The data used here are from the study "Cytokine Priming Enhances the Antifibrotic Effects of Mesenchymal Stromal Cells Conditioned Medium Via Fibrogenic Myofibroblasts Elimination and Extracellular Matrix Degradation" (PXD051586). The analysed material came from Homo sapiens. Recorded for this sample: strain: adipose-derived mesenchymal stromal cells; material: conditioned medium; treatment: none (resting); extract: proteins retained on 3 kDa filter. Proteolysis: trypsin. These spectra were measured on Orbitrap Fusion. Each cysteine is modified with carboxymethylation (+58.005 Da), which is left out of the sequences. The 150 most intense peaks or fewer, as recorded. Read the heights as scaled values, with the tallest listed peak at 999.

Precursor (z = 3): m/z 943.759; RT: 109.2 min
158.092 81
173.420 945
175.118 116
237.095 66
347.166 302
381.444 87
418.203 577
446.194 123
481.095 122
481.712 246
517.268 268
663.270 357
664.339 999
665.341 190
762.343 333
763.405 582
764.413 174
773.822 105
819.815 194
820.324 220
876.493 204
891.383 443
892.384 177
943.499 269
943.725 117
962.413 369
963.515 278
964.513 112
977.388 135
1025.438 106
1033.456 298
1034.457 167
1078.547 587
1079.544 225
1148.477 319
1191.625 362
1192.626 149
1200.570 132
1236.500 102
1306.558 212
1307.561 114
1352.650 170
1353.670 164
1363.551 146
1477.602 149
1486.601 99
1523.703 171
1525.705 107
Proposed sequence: REDFDVEAADSAGNCLDSLVFVAGDR 0.99
PTMs: only the fixed ones | Explained intensity: 80% | Bonds covered: 19 of 25 | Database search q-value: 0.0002 | Observed mass: 2828.255 Da | Order not fixed by the main ion series: R1-D5, S11-A12, G24-D25
Interpreted peaks: 664.34 = y6, 1078.55 = y10, 763.41 = y7, 418.20 = y4, 891.38 = b7, 962.41 = b8, 1191.63 = y11, 663.27 = b5, 762.34 = b6, 1148.48 = b10, 347.17 = y3, 1033.46 = b9, 963.52 = y9, 517.27 = y5, 481.71 = b8++, 1079.54 = y10 iso1, 820.32 = b15++ iso1, 1306.56 = b12, 876.49 = y8, 819.82 = b15++, 665.34 = y6 iso1, 892.38 = b7 iso1, 764.41 = y7 iso1, 1523.70 = y14, 1352.65 = y12, 1034.46 = b9 iso1, 1477.60 = b14, 1192.63 = y11 iso1, 1363.55 = b13, 977.39 = b18++, 446.19 = b7++, 175.12 = y1, 1307.56 = b12 iso1, 964.51 = y9 iso1, 158.09 = y1-NH3